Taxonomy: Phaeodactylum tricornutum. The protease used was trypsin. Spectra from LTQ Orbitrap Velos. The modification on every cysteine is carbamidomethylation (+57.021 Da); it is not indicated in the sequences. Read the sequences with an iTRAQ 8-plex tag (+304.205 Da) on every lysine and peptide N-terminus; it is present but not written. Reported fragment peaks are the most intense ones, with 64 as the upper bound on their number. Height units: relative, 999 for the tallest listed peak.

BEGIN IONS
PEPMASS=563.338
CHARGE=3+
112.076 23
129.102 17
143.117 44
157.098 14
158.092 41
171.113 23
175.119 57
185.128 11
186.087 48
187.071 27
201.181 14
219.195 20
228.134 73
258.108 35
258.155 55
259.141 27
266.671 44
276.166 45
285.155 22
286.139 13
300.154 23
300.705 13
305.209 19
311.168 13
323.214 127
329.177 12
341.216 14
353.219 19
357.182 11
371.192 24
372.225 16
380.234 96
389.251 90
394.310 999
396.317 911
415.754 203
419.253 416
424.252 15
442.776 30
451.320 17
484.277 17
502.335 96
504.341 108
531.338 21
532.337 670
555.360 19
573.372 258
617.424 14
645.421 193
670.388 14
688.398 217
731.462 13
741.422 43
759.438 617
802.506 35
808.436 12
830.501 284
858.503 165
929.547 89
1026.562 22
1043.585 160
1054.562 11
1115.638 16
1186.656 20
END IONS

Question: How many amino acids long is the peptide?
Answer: Length: 13 residues.

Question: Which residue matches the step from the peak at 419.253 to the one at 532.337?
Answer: The match is leucine or isoleucine (L/I): gap 113.084, residue mass 113.084.

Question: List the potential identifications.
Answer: NILNAVADALLTR 0.99

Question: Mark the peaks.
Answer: 143.117 -> int(AV-CO) | 158.092 -> y1-NH3 | 171.113 -> int(AV) | 175.119 -> y1 | 185.128 -> int(AL) | 186.087 -> int(NA) | 187.071 -> int(AD) | 228.134 -> int(LN) | 258.108 -> int(ADA) | 258.155 -> y2-H2O | 259.141 -> y2-NH3 | 276.166 -> y2 | 285.155 -> int(NAV) | 286.139 -> int(VAD) | 300.154 -> int(DAL) | 341.216 -> int(ILN) | 371.192 -> int(ADAL) | 372.225 -> y3-NH3 | 389.251 -> y3 | 419.253 -> b1 | 502.335 -> y4 | 504.341 -> a2 | 532.337 -> b2 | 555.360 -> y5-H2O | 573.372 -> y5 | 617.424 -> a3 | 645.421 -> b3 | 670.388 -> y6-H2O | 688.398 -> y6 | 741.422 -> y7-H2O | 759.438 -> y7 | 802.506 -> a5 | 830.501 -> b5 | 858.503 -> y8 | 929.547 -> y9 | 1026.562 -> y10-NH3 | 1043.585 -> y10 | 1115.638 -> b8

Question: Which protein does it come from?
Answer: Delta-1-pyrroline-5-carboxylate synthase (P5CS, B7GBH2), residues 339 to 351.

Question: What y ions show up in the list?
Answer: y1, y2, y3, y4, y5, y6, y7, y8, y9 and y10.

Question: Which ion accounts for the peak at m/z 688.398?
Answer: The ion y6 gives the peak at m/z 688.398; it corresponds to the last 6 residues (DALLTR), charge 1+.

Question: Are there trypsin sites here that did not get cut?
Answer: Zero missed sites.